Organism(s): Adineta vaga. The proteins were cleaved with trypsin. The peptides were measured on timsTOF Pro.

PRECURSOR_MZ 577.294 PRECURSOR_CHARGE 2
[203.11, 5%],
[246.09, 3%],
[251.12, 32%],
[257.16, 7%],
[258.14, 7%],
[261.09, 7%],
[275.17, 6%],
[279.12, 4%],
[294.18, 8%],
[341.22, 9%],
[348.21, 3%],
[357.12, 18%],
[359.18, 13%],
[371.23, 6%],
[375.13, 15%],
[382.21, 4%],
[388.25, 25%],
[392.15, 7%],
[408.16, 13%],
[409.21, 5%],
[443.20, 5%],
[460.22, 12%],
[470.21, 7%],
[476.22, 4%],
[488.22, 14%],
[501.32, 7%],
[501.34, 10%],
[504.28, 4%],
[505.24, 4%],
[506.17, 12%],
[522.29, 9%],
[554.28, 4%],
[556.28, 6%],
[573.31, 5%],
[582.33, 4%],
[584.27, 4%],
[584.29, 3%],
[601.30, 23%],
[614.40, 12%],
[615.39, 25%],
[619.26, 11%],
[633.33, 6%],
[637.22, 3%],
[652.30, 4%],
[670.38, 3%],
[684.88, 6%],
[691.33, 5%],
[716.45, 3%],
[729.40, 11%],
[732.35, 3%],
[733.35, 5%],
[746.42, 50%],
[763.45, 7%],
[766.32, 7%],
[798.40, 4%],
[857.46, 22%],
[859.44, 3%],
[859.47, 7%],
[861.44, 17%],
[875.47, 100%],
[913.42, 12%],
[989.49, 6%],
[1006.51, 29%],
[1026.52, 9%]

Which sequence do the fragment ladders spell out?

The precursor at m/z 577.294 with charge 2+ has a neutral mass of 1152.573 Da.

Reading from the C-terminal end, the y series starts at water plus a proton (19.018):
y2 275.17: +256.15 = a gap that fits K + Q (order open)
y3 388.25: +113.08 = L/I
y4 501.34: +113.09 = L/I
y5 615.39: +114.05 = N
y6 746.42: +131.03 = M
y7 875.47: +129.05 = E
y8 1006.51: +131.04 = M
Subtracting the last y ion from MH+: 147.07 = F

The b ladder begins at 1.007 (a proton) and is read from the N-terminus:
b2 279.12: +278.11 = a gap that fits F + M (order open)
b3 408.16: +129.04 = E
b? 766.32: +358.16 = a stretch of undetermined residues
Subtract the last b ion from the whole peptide (MH+, less water): 369.25 = a stretch of undetermined residues

Combined: FMEMNLL<256.15>. These steps give only the mass of each gap. L is written for L/I.

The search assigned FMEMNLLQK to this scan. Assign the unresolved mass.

256.15 = QK (calculated 256.154)
The peptide's calculated mass is 1152.567 Da.

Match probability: 0.99
Fragment annotation:
y7 875.47
y6 746.42
a2 251.12
y8 1006.51
y5 615.39
y3 388.25
y7-H2O 857.46
int. EMN-H2O 357.12
int. EMN 375.13
int. EMNL 488.22
int. MNL 359.18
b3 408.16
int. MEMN 506.17
y6-NH3 729.40
y4 501.34
int. NLL 341.22
y2-NH3 258.14
y2-H2O 257.16
b6 766.32
y3-NH3 371.23
y8-NH3 989.49
y2 275.17
b2 279.12
int. MN 246.09